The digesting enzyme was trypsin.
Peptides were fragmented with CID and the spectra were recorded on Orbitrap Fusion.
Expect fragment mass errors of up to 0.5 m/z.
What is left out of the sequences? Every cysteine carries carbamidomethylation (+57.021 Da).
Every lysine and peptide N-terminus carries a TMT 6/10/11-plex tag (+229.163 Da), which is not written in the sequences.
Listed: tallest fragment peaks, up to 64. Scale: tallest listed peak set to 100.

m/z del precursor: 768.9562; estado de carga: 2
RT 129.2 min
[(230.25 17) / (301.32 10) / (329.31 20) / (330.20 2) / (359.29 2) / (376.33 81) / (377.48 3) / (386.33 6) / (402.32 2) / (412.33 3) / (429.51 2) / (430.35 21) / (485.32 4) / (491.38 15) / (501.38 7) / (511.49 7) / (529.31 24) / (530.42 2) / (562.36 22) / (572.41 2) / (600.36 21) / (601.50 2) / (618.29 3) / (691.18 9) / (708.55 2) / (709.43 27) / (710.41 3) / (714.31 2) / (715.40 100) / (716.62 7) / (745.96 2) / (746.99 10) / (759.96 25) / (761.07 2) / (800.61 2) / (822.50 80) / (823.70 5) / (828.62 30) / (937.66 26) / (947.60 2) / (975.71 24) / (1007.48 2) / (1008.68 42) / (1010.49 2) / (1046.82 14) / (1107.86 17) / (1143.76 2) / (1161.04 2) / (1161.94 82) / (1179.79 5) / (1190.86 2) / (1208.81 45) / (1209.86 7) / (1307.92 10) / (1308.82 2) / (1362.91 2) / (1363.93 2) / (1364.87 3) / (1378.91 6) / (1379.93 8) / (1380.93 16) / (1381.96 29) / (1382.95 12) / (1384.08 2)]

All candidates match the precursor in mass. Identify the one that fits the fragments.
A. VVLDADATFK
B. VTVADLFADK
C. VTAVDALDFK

Option: B; peptide: VTVADLFADK. Matched b and y ions: 4 for A, 18 for B and 11 for C.

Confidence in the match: 0.99
Peaks accounted for: [(376.33, "y1"), (491.38, "y2"), (562.36, "y3"), (709.43, "y4"), (822.50, "y5"), (937.66, "y6"), (1008.68, "y7"), (1107.86, "y8"), (1208.81, "y9"), (329.31, "b1"), (430.35, "b2"), (529.31, "b3"), (600.36, "b4"), (715.40, "b5"), (828.62, "b6"), (975.71, "b7"), (1046.82, "b8"), (1161.94, "b9"), (359.29, "y1-NH3"), (1190.86, "y9-H2O"), (412.33, "b2-H2O"), (511.49, "b3-H2O"), (1143.76, "b9-H2O"), (301.32, "a1"), (402.32, "a2"), (501.38, "a3"), (947.60, "a7"), (759.96, "precursor-H2O++"), (377.48, "y1 13C"), (530.42, "b3 13C"), (601.50, "b4 13C"), (710.41, "y4 13C"), (823.70, "y5 13C"), (1209.86, "y9 13C")]